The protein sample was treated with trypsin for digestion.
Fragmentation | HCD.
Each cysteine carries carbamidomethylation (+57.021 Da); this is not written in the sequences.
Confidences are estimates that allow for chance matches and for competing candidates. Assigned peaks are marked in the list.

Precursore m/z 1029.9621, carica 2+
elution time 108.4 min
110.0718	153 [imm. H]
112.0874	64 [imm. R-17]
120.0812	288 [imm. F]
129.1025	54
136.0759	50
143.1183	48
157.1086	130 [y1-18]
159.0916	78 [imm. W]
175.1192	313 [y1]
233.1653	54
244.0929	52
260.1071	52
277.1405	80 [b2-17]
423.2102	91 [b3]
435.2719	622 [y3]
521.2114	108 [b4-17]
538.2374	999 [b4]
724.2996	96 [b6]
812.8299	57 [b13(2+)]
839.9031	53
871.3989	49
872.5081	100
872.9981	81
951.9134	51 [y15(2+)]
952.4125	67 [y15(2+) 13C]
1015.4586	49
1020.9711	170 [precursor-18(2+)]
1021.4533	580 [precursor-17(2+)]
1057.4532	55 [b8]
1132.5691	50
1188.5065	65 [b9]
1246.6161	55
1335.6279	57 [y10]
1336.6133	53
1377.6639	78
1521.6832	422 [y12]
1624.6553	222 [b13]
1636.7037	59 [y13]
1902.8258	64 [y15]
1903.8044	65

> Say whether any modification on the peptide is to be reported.
Modifications to report: none.

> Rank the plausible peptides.
RHEDGEFWMSFSDFLR (almost certain)

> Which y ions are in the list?
y1, y3, y10, y12, y13 and y15.

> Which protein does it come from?
Calpain-2 catalytic subunit (CAPN2, P17655), residues 318 to 333.

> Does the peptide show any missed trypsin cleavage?
The chain stayed uncut after R1, which makes 1.